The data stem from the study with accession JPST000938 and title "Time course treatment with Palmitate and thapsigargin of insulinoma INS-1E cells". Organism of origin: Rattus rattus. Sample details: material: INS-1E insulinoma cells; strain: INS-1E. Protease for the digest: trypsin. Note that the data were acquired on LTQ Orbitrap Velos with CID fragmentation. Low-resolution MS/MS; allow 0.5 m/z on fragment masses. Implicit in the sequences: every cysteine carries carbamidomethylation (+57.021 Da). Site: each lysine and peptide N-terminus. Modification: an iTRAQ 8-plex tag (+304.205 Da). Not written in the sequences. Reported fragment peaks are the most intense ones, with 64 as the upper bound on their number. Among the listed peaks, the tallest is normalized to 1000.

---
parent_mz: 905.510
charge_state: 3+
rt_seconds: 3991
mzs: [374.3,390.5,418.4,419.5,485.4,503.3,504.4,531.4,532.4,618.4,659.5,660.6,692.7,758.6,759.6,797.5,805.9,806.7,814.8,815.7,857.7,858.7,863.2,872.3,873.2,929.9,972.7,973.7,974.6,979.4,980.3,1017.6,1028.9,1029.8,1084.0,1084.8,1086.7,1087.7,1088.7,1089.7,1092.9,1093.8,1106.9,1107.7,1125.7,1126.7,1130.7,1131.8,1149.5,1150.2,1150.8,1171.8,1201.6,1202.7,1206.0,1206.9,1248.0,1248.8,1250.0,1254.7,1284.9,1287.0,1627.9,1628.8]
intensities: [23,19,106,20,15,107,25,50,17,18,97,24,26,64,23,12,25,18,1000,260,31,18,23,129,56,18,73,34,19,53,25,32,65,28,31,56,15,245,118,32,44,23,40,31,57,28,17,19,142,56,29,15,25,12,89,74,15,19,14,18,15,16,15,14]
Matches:
#1 LLQVVDDPQALAIFLRDEQAR (0.99)
Calculated mass: 2713.5070 Da; Share of listed intensity explained: 67%; Bonds covered: 11 of 20; Order not fixed by the main ion series: P8-A10, L11-R16, Q19-R21
Fragment annotation:
814.8  y(14)^2+
1087.7  b(7)
1149.5  y(20)^2+
872.3  y(15)^2+
1088.7  b(7) 13C
503.3  y(4)
418.4  b(1)
659.5  b(3)
972.7  b(6)
1028.9  y(18)^2+
758.6  b(4)
531.4  b(2)
1092.9  y(19)^2+
1106.9  b(17)^2+
973.7  b(6) 13C
1017.6  y(8)-NH3
857.7  b(5)
692.7  b(10)^2+
504.4  y(4) 13C
660.6  b(3) 13C
374.3  y(3)
863.2  y(15)-H2O^2+
759.6  b(4) 13C
419.5  b(1) 13C
618.4  y(5)
858.7  b(5) 13C
532.4  b(2) 13C